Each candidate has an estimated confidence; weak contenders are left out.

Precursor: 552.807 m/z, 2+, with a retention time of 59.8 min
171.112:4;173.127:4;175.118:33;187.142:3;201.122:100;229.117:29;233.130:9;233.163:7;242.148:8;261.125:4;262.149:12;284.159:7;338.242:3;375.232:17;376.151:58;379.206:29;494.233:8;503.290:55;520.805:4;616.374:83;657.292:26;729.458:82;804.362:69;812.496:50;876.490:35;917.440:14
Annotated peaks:
175.118,y1
262.149,y2
375.232,y3
503.290,y4
616.374,y5
729.458,y6
876.490,y7
229.117,b2
376.151,b3
812.496,y7-CH4SO
201.122,a2
520.805,p-CH4SO^2
233.130,internal IM(ox)-CO
242.148,internal LQ
261.125,internal IM(ox)
Matches:
1. DIM(ox)LLQLSR | 99%
PTMs: oxidation on M3
Chemical formula: C47H85N13O15S
Calculated monoisotopic mass: 1103.6009 Da
Intensity explained: 77%
Bonds covered: 7 of 8
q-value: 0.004
Protein's organism: Homo sapiens
Measured neutral mass: 1103.599 Da
Cleavage: one end was not made by the enzyme

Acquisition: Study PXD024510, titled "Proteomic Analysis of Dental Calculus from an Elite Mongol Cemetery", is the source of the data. The origin of the sample is Homo sapiens. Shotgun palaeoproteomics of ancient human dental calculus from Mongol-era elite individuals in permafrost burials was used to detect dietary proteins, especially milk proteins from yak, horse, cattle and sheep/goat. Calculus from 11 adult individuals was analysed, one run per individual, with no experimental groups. Experimental condition: material: dental calculus (archaeological); extract: SP3 protein extraction, trypsin digest. Cleavage enzyme: trypsin.